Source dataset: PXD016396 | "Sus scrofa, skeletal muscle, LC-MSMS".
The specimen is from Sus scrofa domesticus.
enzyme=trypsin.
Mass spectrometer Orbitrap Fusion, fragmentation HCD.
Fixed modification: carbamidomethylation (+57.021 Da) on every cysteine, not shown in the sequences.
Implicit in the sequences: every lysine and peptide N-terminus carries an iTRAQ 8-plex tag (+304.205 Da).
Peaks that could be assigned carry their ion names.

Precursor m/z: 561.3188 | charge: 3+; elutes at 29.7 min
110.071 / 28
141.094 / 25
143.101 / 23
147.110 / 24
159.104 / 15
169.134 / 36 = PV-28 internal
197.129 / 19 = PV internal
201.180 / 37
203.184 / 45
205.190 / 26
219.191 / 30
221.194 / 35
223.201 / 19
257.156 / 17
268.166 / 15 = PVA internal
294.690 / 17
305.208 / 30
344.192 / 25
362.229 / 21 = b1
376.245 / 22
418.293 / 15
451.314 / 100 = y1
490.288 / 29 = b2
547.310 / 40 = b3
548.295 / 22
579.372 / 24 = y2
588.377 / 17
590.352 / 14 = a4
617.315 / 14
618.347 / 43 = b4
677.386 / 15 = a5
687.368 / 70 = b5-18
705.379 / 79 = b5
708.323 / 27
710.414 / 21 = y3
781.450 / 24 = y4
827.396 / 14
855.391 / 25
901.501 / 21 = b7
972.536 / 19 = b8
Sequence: GQGASPVAMQK
Conf.: 99%
Alternatives: none
Modifications: only the fixed ones
Monoisotopic mass: 1680.9442 Da
Error: -5.7 ppm
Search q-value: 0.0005
Neutral mass: 1680.935 Da
Residues whose order the peaks leave open: P6-V7